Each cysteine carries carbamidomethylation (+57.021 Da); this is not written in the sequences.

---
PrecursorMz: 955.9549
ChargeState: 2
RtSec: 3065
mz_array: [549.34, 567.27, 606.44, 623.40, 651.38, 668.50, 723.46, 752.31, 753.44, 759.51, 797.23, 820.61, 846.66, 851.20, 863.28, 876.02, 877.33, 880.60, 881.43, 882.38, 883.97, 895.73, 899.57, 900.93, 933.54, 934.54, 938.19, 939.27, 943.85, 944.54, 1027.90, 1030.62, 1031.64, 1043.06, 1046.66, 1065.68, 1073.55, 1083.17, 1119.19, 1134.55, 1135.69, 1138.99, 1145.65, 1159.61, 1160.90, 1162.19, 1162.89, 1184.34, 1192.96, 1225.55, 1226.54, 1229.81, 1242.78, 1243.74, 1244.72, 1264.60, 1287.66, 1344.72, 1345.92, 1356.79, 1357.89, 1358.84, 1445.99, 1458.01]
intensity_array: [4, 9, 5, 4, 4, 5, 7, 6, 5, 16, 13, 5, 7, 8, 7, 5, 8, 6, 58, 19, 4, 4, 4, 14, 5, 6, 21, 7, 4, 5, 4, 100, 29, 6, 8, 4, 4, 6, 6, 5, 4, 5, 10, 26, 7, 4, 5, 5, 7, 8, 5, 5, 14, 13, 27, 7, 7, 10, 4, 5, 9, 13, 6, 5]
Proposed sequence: [Delta:H(2)C(2)]-EYFTGQEPSSPSMALLK (confidence 85%)
Mods: an acetaldehyde adduct on the N-terminus
Theoretical neutral mass: 1909.9132 Da
Precursor error: -9.4 ppm
Backbone bonds with an ion: 9 of 16
Source protein: Bacilliredoxin BrxA (brxA, P54170)
Location: 95-111
Species: Bacillus subtilis
Stretches of unproven order: E1-Y2, P11-K17
Fragment annotation: y7+ (759.51); y8+ (846.66); y9+ (933.54); y10+ (1030.62); y11+ (1159.61); y12+ (1287.66); y13+ (1344.72); y14++ (723.46); y15++ (797.23); b4+ (567.27); b6+ (752.31); b7+ (881.43); b4-H2O+ (549.34); b5-H2O+ (606.44); b10-H2O+ (1134.55); b7+ iso1 (882.38); y10+ iso1 (1031.64); b10-H2O+ iso1 (1135.69)

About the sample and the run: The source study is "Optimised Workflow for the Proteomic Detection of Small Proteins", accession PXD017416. Organism: Bacillus subtilis subsp. subtilis str. 168. Conditions of this sample: strain: 168 trp+; material: cells (intracellular proteins); extract: Arg-C digest; method: LTQ Orbitrap Elite, CID. Fragmented using CID. Fragment m/z values are accurate only to about 0.5.